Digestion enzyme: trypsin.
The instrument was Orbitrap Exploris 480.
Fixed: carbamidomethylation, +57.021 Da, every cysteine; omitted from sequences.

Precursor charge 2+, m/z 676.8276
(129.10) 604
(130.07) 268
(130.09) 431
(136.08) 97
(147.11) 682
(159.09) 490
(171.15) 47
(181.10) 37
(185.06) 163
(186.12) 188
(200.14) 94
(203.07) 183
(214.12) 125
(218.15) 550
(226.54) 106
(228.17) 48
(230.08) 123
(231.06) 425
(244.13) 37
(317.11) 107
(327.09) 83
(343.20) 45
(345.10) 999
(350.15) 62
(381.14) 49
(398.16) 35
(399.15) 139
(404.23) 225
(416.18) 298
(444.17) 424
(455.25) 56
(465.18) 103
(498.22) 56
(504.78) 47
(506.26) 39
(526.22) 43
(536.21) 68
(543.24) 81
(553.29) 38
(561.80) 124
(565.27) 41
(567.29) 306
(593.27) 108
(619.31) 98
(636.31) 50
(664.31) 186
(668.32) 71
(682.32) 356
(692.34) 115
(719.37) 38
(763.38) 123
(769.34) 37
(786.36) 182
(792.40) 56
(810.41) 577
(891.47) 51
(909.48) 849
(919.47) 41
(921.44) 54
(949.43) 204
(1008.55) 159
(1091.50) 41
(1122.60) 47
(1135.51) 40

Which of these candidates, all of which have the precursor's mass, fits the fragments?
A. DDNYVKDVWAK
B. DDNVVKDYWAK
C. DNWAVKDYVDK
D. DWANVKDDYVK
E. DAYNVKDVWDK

The answer is B. Ion matches (b and y): 12 for A, 20 for B, 4 for C, 2 for D and 3 for E.

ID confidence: secure
Annotated peaks: b3 = 345.10, y7 = 909.48, y1 = 147.11, y1-18 = 129.10, y6 = 810.41, y2 = 218.15, immonium W = 159.09, y1-17 = 130.09, b2 = 231.06, b4 = 444.17, y5 = 682.32, y4 = 567.29, a4 = 416.18, y3 = 404.23, b8 = 949.43, internal NV-28 = 186.12, y5-18 = 664.31, a2 = 203.07, b7 = 786.36, y8 = 1008.55, internal NV = 214.12, y9^2 = 561.80, internal DN = 230.08, internal KDYW = 593.27, a3 = 317.11, internal DYW = 465.18, y10^2 = 619.31, immonium Y = 136.08, y2-18 = 200.14, b3-18 = 327.09, b5 = 543.24, p-17^2 = 668.32, internal YW = 350.15, y6-18 = 792.40, y7^2 = 455.25, a8 = 921.44, y7-18 = 891.47, internal VK = 228.17, y9 = 1122.60, y8^2 = 504.78, internal VKD = 343.20, b5-17 = 526.22, b9 = 1135.51, internal VKDY = 506.26, y9-17^2 = 553.29, internal KD = 244.13